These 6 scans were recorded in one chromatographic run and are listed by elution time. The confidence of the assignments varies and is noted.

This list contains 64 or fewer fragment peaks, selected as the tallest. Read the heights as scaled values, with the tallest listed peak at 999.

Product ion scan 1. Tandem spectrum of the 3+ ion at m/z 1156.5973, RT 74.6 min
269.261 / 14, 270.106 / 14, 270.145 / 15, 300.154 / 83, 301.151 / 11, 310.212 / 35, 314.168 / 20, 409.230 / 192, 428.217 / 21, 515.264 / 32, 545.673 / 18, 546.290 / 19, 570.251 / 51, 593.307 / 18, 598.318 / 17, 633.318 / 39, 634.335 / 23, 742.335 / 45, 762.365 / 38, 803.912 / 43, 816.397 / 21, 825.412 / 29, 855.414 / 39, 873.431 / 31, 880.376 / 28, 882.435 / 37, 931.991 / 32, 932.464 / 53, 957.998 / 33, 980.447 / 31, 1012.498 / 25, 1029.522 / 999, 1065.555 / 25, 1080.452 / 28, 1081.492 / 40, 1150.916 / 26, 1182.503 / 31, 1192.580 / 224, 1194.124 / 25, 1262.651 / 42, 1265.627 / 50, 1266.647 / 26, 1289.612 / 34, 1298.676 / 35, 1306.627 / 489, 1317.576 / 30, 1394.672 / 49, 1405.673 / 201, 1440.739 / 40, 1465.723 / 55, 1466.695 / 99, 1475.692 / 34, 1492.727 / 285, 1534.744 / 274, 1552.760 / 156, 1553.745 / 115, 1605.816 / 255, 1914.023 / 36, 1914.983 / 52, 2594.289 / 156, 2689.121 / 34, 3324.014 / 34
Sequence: EATTNATAIAHALEASPLVISVNYPGLESHPHR via the M+1 peak (confident, 99%)
Formula: C152H240N44O49; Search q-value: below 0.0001; Organism: Sordaria macrospora; Residues whose order the peaks leave open: E1-I9, A10-L13, L18-V19, G26-L27, P31-R33
Fragment matches:
269.261 / 14 ?, 270.106 / 14 ?, 270.145 / 15 ?, 300.154 / 83 internal GLE, 301.151 / 11 internal SVN, 310.212 / 35 internal PLV, 314.168 / 20 internal ALE, 409.230 / 192 y3, 428.217 / 21 ?, 515.264 / 32 y9 2+, 545.673 / 18 ?, 546.290 / 19 y4, 570.251 / 51 b6-H2O, 593.307 / 18 ?, 598.318 / 17 ?, 633.318 / 39 y5, 634.335 / 23 ?, 742.335 / 45 b8-H2O, 762.365 / 38 y6, 803.912 / 43 ?, 816.397 / 21 b17-H2O 2+, 825.412 / 29 b17 2+, 855.414 / 39 b9-H2O, 873.431 / 31 b9, 880.376 / 28 ?, 882.435 / 37 ?, 931.991 / 32 ?, 932.464 / 53 y8, 957.998 / 33 y17 2+, 980.447 / 31 ?, 1012.498 / 25 y9-NH3, 1029.522 / 999 y9, 1065.555 / 25 ?, 1080.452 / 28 ?, 1081.492 / 40 ?, 1150.916 / 26 ?, 1182.503 / 31 ?, 1192.580 / 224 y10, 1194.124 / 25 ?, 1262.651 / 42 ?, 1265.627 / 50 b13, 1266.647 / 26 ?, 1289.612 / 34 y11-NH3, 1298.676 / 35 ?, 1306.627 / 489 y11, 1317.576 / 30 ?, 1394.672 / 49 b14, 1405.673 / 201 y12, 1440.739 / 40 ?, 1465.723 / 55 b15, 1466.695 / 99 ?, 1475.692 / 34 y13-NH3, 1492.727 / 285 y13, 1534.744 / 274 b16-H2O, 1552.760 / 156 b16, 1553.745 / 115 ?, 1605.816 / 255 y14, 1914.023 / 36 ?, 1914.983 / 52 y17, 2594.289 / 156 ?, 2689.121 / 34 ?, 3324.014 / 34 ?

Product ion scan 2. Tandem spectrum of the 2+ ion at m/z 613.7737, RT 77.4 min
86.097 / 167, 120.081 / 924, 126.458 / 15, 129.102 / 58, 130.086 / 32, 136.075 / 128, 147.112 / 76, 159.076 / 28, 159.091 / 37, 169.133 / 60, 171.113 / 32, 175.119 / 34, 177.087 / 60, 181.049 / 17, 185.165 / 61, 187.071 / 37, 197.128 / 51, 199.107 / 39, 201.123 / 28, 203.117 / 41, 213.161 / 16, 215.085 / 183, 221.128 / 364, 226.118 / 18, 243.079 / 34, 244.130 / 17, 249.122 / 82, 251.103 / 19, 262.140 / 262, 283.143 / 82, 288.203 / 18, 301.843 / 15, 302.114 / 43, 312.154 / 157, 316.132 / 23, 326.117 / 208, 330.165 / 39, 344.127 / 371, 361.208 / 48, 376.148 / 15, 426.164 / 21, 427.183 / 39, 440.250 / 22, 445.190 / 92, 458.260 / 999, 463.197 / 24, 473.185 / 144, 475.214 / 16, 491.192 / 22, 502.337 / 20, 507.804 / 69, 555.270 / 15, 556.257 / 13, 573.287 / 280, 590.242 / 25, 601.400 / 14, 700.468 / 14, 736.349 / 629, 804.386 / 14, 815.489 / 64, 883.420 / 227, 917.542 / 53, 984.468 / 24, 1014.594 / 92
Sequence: C(+39.99)VTFYDPVDK (leaning, 75%)
Fragment matches:
86.097 / 167 ?, 120.081 / 924 immonium F, 126.458 / 15 ?, 129.102 / 58 y1-H2O, 130.086 / 32 y1-NH3, 136.075 / 128 immonium Y, 147.112 / 76 y1, 159.076 / 28 ?, 159.091 / 37 ?, 169.133 / 60 internal PV-CO, 171.113 / 32 ?, 175.119 / 34 ?, 177.087 / 60 ?, 181.049 / 17 ?, 185.165 / 61 ?, 187.071 / 37 ?, 197.128 / 51 internal PV, 199.107 / 39 ?, 201.123 / 28 internal VT, 203.117 / 41 ?, 213.161 / 16 ?, 215.085 / 183 a2, 221.128 / 364 internal TF-CO, 226.118 / 18 ?, 243.079 / 34 b2, 244.130 / 17 y2-H2O, 249.122 / 82 internal TF, 251.103 / 19 ?, 262.140 / 262 y2, 283.143 / 82 ?, 288.203 / 18 ?, 301.843 / 15 ?, 302.114 / 43 ?, 312.154 / 157 internal DPV, 316.132 / 23 a3, 326.117 / 208 b3-H2O, 330.165 / 39 ?, 344.127 / 371 b3, 361.208 / 48 y3, 376.148 / 15 internal YDP, 426.164 / 21 internal FYD, 427.183 / 39 internal DPVD, 440.250 / 22 y4-H2O, 445.190 / 92 ?, 458.260 / 999 y4, 463.197 / 24 a4, 473.185 / 144 b4-H2O, 475.214 / 16 ?, 491.192 / 22 b4, 502.337 / 20 ?, 507.804 / 69 ?, 555.270 / 15 y5-H2O, 556.257 / 13 y5-NH3, 573.287 / 280 y5, 590.242 / 25 ?, 601.400 / 14 ?, 700.468 / 14 ?, 736.349 / 629 y6, 804.386 / 14 ?, 815.489 / 64 ?, 883.420 / 227 y7, 917.542 / 53 ?, 984.468 / 24 y8, 1014.594 / 92 ?

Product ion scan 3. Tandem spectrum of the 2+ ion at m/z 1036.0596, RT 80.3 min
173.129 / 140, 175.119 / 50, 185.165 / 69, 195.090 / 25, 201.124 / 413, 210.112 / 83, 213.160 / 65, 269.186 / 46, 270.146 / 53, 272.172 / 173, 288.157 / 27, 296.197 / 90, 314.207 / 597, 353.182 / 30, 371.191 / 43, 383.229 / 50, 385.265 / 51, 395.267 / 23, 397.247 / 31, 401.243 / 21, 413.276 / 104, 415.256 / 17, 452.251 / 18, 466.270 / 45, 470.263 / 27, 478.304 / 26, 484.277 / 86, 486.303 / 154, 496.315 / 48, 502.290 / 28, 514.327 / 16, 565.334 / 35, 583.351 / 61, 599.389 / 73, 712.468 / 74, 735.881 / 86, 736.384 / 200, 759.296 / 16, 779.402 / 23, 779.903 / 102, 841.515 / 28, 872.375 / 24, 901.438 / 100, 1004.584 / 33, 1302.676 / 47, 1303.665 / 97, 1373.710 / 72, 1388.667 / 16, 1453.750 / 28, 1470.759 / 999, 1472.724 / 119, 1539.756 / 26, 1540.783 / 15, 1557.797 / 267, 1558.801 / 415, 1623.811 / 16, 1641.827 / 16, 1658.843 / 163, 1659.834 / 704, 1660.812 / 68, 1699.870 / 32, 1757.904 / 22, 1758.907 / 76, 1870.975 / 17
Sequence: SILVTSPAD(-18.01)GGSYELITLPR (leaning, 70%); SILVTSPADGGS(-18.01)YELITLPR (doubtful, 15%)
The peaks do not settle the modification site.
Organism: Sordaria macrospora
Fragment matches (top candidate):
173.129 / 140 a2, 175.119 / 50 y1, 185.165 / 69 internal LV-CO, 195.090 / 25 ?, 201.124 / 413 b2, 210.112 / 83 ?, 213.160 / 65 internal LV, 269.186 / 46 ?, 270.146 / 53 internal VTS-H2O, 272.172 / 173 y2, 288.157 / 27 internal VTS, 296.197 / 90 b3-H2O, 314.207 / 597 b3, 353.182 / 30 ?, 371.191 / 43 ?, 383.229 / 50 ?, 385.265 / 51 ?, 395.267 / 23 b4-H2O, 397.247 / 31 ?, 401.243 / 21 internal LVTS, 413.276 / 104 b4, 415.256 / 17 ?, 452.251 / 18 ?, 466.270 / 45 ?, 470.263 / 27 ?, 478.304 / 26 ?, 484.277 / 86 ?, 486.303 / 154 y4, 496.315 / 48 b5-H2O, 502.290 / 28 ?, 514.327 / 16 b5, 565.334 / 35 ?, 583.351 / 61 b6-H2O, 599.389 / 73 y5, 712.468 / 74 y6, 735.881 / 86 y14 2+, 736.384 / 200 ?, 759.296 / 16 ?, 779.402 / 23 y15 2+, 779.903 / 102 ?, 841.515 / 28 y7, 872.375 / 24 ?, 901.438 / 100 ?, 1004.584 / 33 y8, 1302.676 / 47 y12, 1303.665 / 97 ?, 1373.710 / 72 y13, 1388.667 / 16 ?, 1453.750 / 28 y14-NH3, 1470.759 / 999 y14, 1472.724 / 119 b15, 1539.756 / 26 ?, 1540.783 / 15 y15-NH3, 1557.797 / 267 y15, 1558.801 / 415 y15 M+1, 1623.811 / 16 ?, 1641.827 / 16 y16-NH3, 1658.843 / 163 y16, 1659.834 / 704 ?, 1660.812 / 68 ?, 1699.870 / 32 ?, 1757.904 / 22 y17, 1758.907 / 76 ?, 1870.975 / 17 y18

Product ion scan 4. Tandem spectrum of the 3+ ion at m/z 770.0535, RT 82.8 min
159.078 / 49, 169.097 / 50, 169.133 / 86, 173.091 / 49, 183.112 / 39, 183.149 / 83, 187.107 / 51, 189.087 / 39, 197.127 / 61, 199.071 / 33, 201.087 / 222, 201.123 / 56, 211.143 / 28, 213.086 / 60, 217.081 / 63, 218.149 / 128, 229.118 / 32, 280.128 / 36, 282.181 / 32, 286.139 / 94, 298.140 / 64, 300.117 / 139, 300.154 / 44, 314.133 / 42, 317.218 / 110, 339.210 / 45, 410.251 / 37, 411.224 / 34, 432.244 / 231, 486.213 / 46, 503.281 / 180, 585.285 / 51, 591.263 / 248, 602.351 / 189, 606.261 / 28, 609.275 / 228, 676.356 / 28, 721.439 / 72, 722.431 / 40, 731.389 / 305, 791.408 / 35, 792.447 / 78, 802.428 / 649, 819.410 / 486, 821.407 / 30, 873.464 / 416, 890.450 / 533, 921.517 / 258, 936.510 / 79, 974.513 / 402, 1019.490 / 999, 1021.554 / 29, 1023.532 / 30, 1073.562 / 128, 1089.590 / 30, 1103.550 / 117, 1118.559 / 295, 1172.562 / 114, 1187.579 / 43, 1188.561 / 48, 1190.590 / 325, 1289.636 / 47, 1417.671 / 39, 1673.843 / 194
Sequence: RLS(+79.97)ATPIAEVSETAAEVADVAK (fairly confident, 90%); RLSAT(+79.97)PIAEVSETAAEVADVAK (doubtful, 5%)
The peaks do not settle the modification site.
Formula: C95H163N26O38P; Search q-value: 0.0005; Organism: Sordaria macrospora; Residues whose order the peaks leave open: R1-T5, P6-I7, A21-K22
Fragment matches (top candidate):
159.078 / 49 ?, 169.097 / 50 internal VS-H2O, 169.133 / 86 ?, 173.091 / 49 internal AT, 183.112 / 39 ?, 183.149 / 83 internal PI-CO, 187.107 / 51 internal VS, 189.087 / 39 internal SE-CO, 197.127 / 61 ?, 199.071 / 33 internal SE-H2O, 201.087 / 222 internal AE, 201.123 / 56 y2-NH3, 211.143 / 28 internal PI, 213.086 / 60 ?, 217.081 / 63 internal SE, 218.149 / 128 y2, 229.118 / 32 internal EV, 280.128 / 36 ?, 282.181 / 32 internal PIA, 286.139 / 94 internal VAD, 298.140 / 64 ?, 300.117 / 139 ?, 300.154 / 44 internal AEV, 314.133 / 42 ?, 317.218 / 110 y3, 339.210 / 45 b3-H3PO4, 410.251 / 37 b4-H3PO4, 411.224 / 34 internal PIAE, 432.244 / 231 y4, 486.213 / 46 ?, 503.281 / 180 y5, 585.285 / 51 ?, 591.263 / 248 b5-H2O, 602.351 / 189 y6, 606.261 / 28 ?, 609.275 / 228 b5, 676.356 / 28 ?, 721.439 / 72 b7-H3PO4, 722.431 / 40 ?, 731.389 / 305 y7, 791.408 / 35 ?, 792.447 / 78 ?, 802.428 / 649 y8, 819.410 / 486 b7, 821.407 / 30 ?, 873.464 / 416 y9, 890.450 / 533 b8, 921.517 / 258 b9-H3PO4, 936.510 / 79 ?, 974.513 / 402 y10, 1019.490 / 999 b9, 1021.554 / 29 ?, 1023.532 / 30 ?, 1073.562 / 128 ?, 1089.590 / 30 ?, 1103.550 / 117 y11, 1118.559 / 295 b10, 1172.562 / 114 ?, 1187.579 / 43 b11-H2O, 1188.561 / 48 b11-NH3, 1190.590 / 325 y12, 1289.636 / 47 ?, 1417.671 / 39 b13-H2O, 1673.843 / 194 ?

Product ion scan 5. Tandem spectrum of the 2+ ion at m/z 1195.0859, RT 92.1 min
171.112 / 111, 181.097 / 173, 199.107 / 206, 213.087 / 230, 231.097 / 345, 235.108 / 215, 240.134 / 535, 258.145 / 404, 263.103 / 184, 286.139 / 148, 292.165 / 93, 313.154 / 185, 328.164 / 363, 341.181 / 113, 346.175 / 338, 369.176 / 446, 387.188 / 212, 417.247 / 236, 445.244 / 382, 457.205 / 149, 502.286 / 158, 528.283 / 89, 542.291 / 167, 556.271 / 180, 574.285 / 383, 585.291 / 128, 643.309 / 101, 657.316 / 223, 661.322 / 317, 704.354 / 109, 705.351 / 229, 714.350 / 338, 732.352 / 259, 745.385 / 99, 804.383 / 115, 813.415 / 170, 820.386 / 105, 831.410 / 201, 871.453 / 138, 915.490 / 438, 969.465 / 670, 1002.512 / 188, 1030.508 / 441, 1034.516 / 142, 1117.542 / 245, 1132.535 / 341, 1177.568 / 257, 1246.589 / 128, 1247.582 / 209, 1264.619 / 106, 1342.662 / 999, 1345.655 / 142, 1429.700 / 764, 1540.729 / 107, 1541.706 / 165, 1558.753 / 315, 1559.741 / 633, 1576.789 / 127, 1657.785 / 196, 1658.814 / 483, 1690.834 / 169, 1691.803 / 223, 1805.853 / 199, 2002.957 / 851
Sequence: GVTEPTFVESPLYKDQGIDFF (confident, 99%)
Formula: C112H161N23O35; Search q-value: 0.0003; Organism: Sordaria macrospora; Residues whose order the peaks leave open: G1-T3, P5-T6, P11-L12, K14-D19
Fragment matches:
171.112 / 111 internal GI, 181.097 / 173 internal PT-H2O, 199.107 / 206 internal PT, 213.087 / 230 internal TE-H2O, 231.097 / 345 internal TE, 235.108 / 215 internal DF-CO, 240.134 / 535 b3-H2O, 258.145 / 404 b3, 263.103 / 184 internal DF, 286.139 / 148 internal GID, 292.165 / 93 internal YK, 313.154 / 185 y2, 328.164 / 363 internal PTF-H2O, 341.181 / 113 ?, 346.175 / 338 internal PTF, 369.176 / 446 b4-H2O, 387.188 / 212 b4, 417.247 / 236 ?, 445.244 / 382 internal PTFV, 457.205 / 149 ?, 502.286 / 158 ?, 528.283 / 89 ?, 542.291 / 167 ?, 556.271 / 180 ?, 574.285 / 383 internal PTFVE, 585.291 / 128 b6, 643.309 / 101 ?, 657.316 / 223 ?, 661.322 / 317 internal PTFVES, 704.354 / 109 ?, 705.351 / 229 ?, 714.350 / 338 b7-H2O, 732.352 / 259 b7, 745.385 / 99 internal PLYKDQ, 804.383 / 115 ?, 813.415 / 170 b8-H2O, 820.386 / 105 ?, 831.410 / 201 b8, 871.453 / 138 ?, 915.490 / 438 ?, 969.465 / 670 y8, 1002.512 / 188 ?, 1030.508 / 441 b19-NH3 2+, 1034.516 / 142 ?, 1117.542 / 245 ?, 1132.535 / 341 y9, 1177.568 / 257 ?, 1246.589 / 128 ?, 1247.582 / 209 ?, 1264.619 / 106 ?, 1342.662 / 999 y11, 1345.655 / 142 ?, 1429.700 / 764 y12, 1540.729 / 107 y13-H2O, 1541.706 / 165 y13-NH3, 1558.753 / 315 y13, 1559.741 / 633 ?, 1576.789 / 127 ?, 1657.785 / 196 y14, 1658.814 / 483 ?, 1690.834 / 169 ?, 1691.803 / 223 ?, 1805.853 / 199 ?, 2002.957 / 851 y17

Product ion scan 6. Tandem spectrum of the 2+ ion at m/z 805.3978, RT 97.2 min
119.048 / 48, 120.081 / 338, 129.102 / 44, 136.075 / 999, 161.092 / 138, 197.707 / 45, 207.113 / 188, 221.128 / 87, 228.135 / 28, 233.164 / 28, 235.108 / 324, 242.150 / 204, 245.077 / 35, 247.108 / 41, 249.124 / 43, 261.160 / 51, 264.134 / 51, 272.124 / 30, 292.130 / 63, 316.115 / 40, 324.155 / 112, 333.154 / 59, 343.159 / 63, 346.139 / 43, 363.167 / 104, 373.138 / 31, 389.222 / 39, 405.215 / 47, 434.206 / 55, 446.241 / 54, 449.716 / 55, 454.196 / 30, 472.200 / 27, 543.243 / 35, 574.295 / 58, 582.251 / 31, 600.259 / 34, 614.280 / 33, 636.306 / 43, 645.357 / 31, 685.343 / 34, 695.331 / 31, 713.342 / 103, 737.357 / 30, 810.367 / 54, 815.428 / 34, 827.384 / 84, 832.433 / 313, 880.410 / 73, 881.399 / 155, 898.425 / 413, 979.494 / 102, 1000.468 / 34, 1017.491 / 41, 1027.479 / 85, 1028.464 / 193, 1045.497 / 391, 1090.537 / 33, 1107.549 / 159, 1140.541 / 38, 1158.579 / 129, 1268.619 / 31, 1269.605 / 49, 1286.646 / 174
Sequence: AGVDEAGLNAFLQYAA (confident, 99%)
Formula: C72H108N18O24; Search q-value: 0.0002; Organism: Sordaria macrospora; Residues whose order the peaks leave open: A1-V3
Fragment matches:
119.048 / 48 ?, 120.081 / 338 immonium F, 129.102 / 44 ?, 136.075 / 999 immonium Y, 161.092 / 138 y2, 197.707 / 45 ?, 207.113 / 188 internal YA-CO, 221.128 / 87 ?, 228.135 / 28 b3, 233.164 / 28 internal FL-CO, 235.108 / 324 internal YA, 242.150 / 204 internal LQ, 245.077 / 35 internal DE, 247.108 / 41 ?, 249.124 / 43 ?, 261.160 / 51 internal FL, 264.134 / 51 internal QY-CO, 272.124 / 30 internal GVD, 292.130 / 63 internal QY, 316.115 / 40 internal DEA, 324.155 / 112 y3, 333.154 / 59 internal NAF, 343.159 / 63 b4, 346.139 / 43 ?, 363.167 / 104 internal QYA, 373.138 / 31 internal DEAG, 389.222 / 39 ?, 405.215 / 47 internal LQY, 434.206 / 55 y4-H2O, 446.241 / 54 internal LNAF, 449.716 / 55 ?, 454.196 / 30 b5-H2O, 472.200 / 27 b5, 543.243 / 35 b6, 574.295 / 58 ?, 582.251 / 31 b7-H2O, 600.259 / 34 b7, 614.280 / 33 ?, 636.306 / 43 ?, 645.357 / 31 ?, 685.343 / 34 ?, 695.331 / 31 b8-H2O, 713.342 / 103 b8, 737.357 / 30 ?, 810.367 / 54 b9-NH3, 815.428 / 34 ?, 827.384 / 84 b9, 832.433 / 313 ?, 880.410 / 73 b10-H2O, 881.399 / 155 b10-NH3, 898.425 / 413 b10, 979.494 / 102 ?, 1000.468 / 34 ?, 1017.491 / 41 ?, 1027.479 / 85 b11-H2O, 1028.464 / 193 b11-NH3, 1045.497 / 391 b11, 1090.537 / 33 ?, 1107.549 / 159 ?, 1140.541 / 38 ?, 1158.579 / 129 b12, 1268.619 / 31 b13-H2O, 1269.605 / 49 b13-NH3, 1286.646 / 174 b13

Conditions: The sample comes from Sordaria macrospora. The sample: strain: R19027 (wild type); genotype: wild type; genome: PRJNA391581; material: mycelium; time: 7 days; medium: BMM liquid medium; method: trypsin digestion, pH 8. The digest was prepared with trypsin.